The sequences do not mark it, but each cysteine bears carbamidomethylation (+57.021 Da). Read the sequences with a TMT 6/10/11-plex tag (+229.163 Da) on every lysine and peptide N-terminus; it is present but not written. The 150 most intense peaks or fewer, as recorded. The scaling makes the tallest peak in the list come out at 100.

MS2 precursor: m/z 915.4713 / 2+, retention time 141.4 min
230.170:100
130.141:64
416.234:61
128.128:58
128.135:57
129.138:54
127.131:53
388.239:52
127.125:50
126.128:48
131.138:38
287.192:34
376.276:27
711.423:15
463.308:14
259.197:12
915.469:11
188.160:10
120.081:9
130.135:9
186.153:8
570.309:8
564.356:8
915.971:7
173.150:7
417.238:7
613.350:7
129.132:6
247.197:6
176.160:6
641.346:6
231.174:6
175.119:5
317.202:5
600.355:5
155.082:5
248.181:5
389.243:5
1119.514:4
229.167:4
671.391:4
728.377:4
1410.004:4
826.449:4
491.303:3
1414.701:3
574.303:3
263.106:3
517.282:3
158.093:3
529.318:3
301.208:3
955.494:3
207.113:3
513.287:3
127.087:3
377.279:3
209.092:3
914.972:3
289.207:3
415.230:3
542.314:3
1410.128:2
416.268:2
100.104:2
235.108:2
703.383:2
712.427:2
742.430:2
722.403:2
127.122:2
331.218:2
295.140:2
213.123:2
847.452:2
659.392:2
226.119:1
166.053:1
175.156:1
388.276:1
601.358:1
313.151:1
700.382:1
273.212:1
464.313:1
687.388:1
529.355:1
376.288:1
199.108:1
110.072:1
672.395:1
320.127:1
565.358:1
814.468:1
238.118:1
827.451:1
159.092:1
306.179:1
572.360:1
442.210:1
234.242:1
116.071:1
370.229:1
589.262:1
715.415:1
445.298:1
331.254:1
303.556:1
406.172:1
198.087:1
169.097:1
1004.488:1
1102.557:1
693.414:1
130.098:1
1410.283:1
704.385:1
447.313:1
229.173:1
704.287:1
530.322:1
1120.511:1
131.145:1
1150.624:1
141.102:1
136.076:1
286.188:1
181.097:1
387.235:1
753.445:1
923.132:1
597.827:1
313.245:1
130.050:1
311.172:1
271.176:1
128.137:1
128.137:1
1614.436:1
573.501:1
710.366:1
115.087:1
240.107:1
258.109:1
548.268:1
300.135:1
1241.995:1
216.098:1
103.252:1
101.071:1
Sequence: GEPGASFEDFTSK
Assignment confidence: 99%
Elemental formula: C76[13C]8H126N16[15N]2O27
Backbone bonds with an ion: 12 of 12
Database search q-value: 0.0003
From protein: Actin depolymerizing factor ADF/cofilin (ADF, R1D9G4)
Location: 44-56
Order not shown by the fragments: none
Assignments: 120.081 imm F; 126.128 reporter ion; 127.087 int PG-28; 127.122 reporter ion; 127.125 reporter ion; 127.131 reporter ion; 128.128 reporter ion; 128.135 reporter ion; 128.137 reporter ion; 128.137 reporter ion; 129.132 reporter ion; 129.138 reporter ion; 130.135 reporter ion; 130.141 reporter ion; 131.138 reporter ion; 131.145 reporter ion; 155.082 int PG; 198.087 int GAS-18; 207.113 int SF-28; 216.098 int GAS; 226.119 int PGA; 230.170 cleaved tag; 231.174 cleaved tag M+1; 235.108 int SF; 259.197 a_1; 287.192 b_1; 313.151 int PGAS; 376.276 y_1; 377.279 y_1 M+1; 388.239 a_2; 389.243 a_2 M+1; 416.234 b_2; 417.238 b_2 M+1; 445.298 y_2-18; 463.308 y_2; 464.313 y_2 M+1; 513.287 b_3; 542.314 a_4; 564.356 y_3; 565.358 y_3 M+1; 570.309 b_4; 589.262 int PGASFE; 613.350 a_5; 641.346 b_5; 693.414 y_4-18; 700.382 a_6; 710.366 b_6-18; 711.423 y_4; 712.427 y_4 M+1; 728.377 b_6; 826.449 y_5; 827.451 y_5 M+1; 915.469 parent^2; 915.971 parent^2 M+1; 955.494 y_6; 1004.488 b_8; 1102.557 y_7; 1119.514 b_9; 1120.511 b_9 M+1; 1414.701 y_11

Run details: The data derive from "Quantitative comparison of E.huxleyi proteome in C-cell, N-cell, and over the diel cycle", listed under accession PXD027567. Species of origin: Emiliania huxleyi. Protease: trypsin. Measured on Q Exactive HF (HCD).